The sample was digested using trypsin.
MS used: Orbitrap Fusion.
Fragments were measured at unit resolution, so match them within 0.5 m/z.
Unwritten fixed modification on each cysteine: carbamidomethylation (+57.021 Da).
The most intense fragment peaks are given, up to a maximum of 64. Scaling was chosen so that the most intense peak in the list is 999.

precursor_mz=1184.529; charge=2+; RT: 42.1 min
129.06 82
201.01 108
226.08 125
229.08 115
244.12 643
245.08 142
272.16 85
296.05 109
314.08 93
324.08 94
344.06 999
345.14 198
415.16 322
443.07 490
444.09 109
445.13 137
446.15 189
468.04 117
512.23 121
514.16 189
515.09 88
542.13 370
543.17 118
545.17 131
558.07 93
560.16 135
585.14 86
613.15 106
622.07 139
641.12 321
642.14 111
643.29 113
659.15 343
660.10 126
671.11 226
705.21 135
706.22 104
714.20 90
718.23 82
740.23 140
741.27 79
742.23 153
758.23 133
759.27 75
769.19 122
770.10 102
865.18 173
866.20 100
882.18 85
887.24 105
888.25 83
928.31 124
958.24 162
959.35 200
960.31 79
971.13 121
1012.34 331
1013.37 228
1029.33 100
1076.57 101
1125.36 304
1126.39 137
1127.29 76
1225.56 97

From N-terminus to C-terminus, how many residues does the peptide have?
21 residues in total.

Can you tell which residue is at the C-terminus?
Lysine [K].

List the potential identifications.
* DTPMDVVEAADVIFCCVSDPK 99%

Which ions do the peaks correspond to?
y(2) at 244.12 | y(4) at 446.15 | y(5) at 545.17 | y(6) at 705.21 | y(7) at 865.18 | y(8) at 1012.34 | y(9) at 1125.36 | y(19)^2 at 1076.57 | b(3) at 314.08 | b(4) at 445.13 | b(5) at 560.16 | b(6) at 659.15 | b(7) at 758.23 | b(8) at 887.24 | b(9) at 958.24 | b(10) at 1029.33 | y(1)-18 at 129.06 | y(2)-18 at 226.08 | b(3)-18 at 296.05 | b(5)-18 at 542.13 | b(6)-18 at 641.12 | b(7)-18 at 740.23 | b(5)-18 13C at 543.17 | b(6)-18 13C at 642.14 | b(6) 13C at 660.10 | b(7) 13C at 759.27 | y(7) 13C at 866.20 | y(8) 13C at 1013.37

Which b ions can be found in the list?
b3, b4, b5, b6, b7, b8, b9 and b10.

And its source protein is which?
Cytokine-like nuclear factor N-PAC (Ndf, Q8T079, Drosophila melanogaster), residues 363 to 383.